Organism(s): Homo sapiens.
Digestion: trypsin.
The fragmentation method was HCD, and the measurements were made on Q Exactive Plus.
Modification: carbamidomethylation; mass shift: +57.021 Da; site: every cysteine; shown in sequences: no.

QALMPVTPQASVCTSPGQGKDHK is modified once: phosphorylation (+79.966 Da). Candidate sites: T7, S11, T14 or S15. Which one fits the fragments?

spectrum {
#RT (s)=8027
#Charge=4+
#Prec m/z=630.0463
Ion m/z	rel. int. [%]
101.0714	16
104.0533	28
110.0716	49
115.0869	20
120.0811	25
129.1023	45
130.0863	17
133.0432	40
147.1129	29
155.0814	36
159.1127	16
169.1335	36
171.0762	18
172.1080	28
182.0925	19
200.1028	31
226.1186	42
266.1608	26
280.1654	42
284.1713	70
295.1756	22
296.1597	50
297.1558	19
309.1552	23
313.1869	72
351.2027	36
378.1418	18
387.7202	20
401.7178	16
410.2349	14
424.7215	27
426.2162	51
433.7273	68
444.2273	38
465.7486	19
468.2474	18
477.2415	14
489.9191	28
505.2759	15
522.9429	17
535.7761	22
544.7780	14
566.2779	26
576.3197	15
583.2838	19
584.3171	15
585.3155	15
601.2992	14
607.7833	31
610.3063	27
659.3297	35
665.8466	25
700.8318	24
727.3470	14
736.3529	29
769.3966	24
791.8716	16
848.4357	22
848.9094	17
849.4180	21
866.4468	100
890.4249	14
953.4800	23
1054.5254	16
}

A modification at T7 accounts for y16^3 at 566.2779, y13^2 at 700.8318 and y14^2 at 736.3529, whereas one at S11 does not. Looking at y16^3 at 566.2779, y11^2 at 607.7833 and y14^2 at 736.3529, the match is with T7, not with T14. Judged by y16^3 at 566.2779, y11^2 at 607.7833 and y14^2 at 736.3529, the fit is to T7 and not to S15. Modified at T7: QALMPVT(+79.97)PQASVCTSPGQGKDHK.

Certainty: 98%
Peaks accounted for: y8 866.45, b3 313.19, y2 284.17, y8^2 433.73, b4-H2O 426.22, b3-NH3 296.16, imm H 110.07, y1-H2O 129.10, internal-PQ 226.12, imm C(cam) 133.04, b4 444.23, internal-PG 155.08, b2 200.10, y11^2 607.78, y1 147.11, y14^2 736.35, imm M 104.05, a2 172.11, y8-H2O^2 424.72, y2-H2O 266.16, y16^3 566.28, y7 769.40, y13^2 700.83, y9 953.48, y8-H2O 848.44, b3-H2O 295.18, y8-NH3 849.42, b2-H2O 182.09, internal-PQA 297.16, internal-PGQGKD 583.28, internal-PVT(+79.97) 378.14, y16^2 848.91, y1-NH3 130.09, a1 101.07, y10 1054.53, y15-NH3^2 791.87, y5 584.32, y9^2 477.24, y17-H3PO4^2 890.42, y14-H2O^2 727.35